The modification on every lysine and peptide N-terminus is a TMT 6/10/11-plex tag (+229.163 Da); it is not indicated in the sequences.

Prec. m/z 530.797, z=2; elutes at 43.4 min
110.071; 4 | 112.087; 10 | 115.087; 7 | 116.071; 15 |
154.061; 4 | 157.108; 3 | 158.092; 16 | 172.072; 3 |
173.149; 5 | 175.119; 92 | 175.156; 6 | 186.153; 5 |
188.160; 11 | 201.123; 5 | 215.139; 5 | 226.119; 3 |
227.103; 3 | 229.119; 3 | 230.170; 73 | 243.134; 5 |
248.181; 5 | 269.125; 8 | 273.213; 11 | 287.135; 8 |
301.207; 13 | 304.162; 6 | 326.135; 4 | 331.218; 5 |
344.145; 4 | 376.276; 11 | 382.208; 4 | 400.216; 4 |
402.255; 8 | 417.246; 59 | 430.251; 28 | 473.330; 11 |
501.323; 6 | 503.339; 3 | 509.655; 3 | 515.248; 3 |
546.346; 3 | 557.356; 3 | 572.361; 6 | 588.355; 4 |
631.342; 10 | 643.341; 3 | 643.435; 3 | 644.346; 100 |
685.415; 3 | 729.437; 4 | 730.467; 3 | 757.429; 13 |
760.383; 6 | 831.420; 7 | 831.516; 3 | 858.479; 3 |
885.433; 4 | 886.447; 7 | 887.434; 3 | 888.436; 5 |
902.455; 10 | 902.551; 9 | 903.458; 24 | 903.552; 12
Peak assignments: imm R-17 (112.09), y1-18 (157.11), y1-17 (158.09), y1 (175.12), int(EV-28) (201.12), int(LE-28) (215.14), int(EV) (229.12), cleaved tag (230.17), int(LE) (243.13), a1 (273.21), y2-17 (287.14), b1 (301.21), y2 (304.16), int(EVD-18) (326.14), int(EVD) (344.15), y3-17 (400.22), a2 (402.26), y3 (417.25), b2 (430.25), a3 (501.32), y4-17 (515.25), y5 (631.34), b4 (644.35), a5 (729.44), b5 (757.43), y6 (760.38)
Likeliest peptide: AEVDLER
Assignment confidence: uncertain
Next best: none close

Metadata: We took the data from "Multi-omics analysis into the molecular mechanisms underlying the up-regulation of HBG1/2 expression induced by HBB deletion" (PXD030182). The material is from Homo sapiens. Sample conditions: strain: HUDEP2; material: cells; mixed conditions: wild type and HBB knockout. enzyme=trypsin. Instrument: LTQ Orbitrap (fragmentation by HCD).